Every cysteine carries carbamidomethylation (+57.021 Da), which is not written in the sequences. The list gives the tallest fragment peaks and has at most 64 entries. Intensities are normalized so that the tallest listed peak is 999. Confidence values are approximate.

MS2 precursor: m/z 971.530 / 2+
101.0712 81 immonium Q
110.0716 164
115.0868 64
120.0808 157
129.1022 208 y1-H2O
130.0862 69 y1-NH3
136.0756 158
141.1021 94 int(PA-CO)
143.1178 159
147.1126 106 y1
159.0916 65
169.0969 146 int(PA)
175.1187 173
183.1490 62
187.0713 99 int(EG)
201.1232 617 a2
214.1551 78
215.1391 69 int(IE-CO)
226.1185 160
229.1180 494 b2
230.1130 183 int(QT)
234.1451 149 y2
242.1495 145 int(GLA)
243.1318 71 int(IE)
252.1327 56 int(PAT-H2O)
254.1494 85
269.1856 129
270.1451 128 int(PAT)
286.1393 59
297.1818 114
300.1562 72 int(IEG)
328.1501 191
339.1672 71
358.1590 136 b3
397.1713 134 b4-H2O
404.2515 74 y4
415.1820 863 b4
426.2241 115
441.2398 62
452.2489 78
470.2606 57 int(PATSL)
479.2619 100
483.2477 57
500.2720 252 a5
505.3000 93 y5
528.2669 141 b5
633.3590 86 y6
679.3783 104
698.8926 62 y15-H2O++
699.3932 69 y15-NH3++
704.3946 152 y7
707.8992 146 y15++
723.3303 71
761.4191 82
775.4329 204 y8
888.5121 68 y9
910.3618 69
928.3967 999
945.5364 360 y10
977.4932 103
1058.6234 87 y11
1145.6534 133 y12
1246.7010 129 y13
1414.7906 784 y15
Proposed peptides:
#1 DIEGLPATSLGLAAQTAVSK (very strong, 99%)
Molecular formula: C84H144N22O30
Intensity explained: 65%
Bond coverage: 16 of 19
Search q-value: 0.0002
Measured neutral mass: 1941.045 Da
Stretches of unproven order: D1-I2, P6-A7, A17-V18

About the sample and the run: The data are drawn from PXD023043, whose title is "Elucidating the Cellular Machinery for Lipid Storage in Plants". The sample comes from Nicotiana benthamiana. Sample conditions: material: leaf GFP affinity capture eluate; extract: GFP-Trap pull-down, in-gel trypsin digest. The proteins were cleaved with trypsin. The experiment used Q Exactive as its mass spectrometer.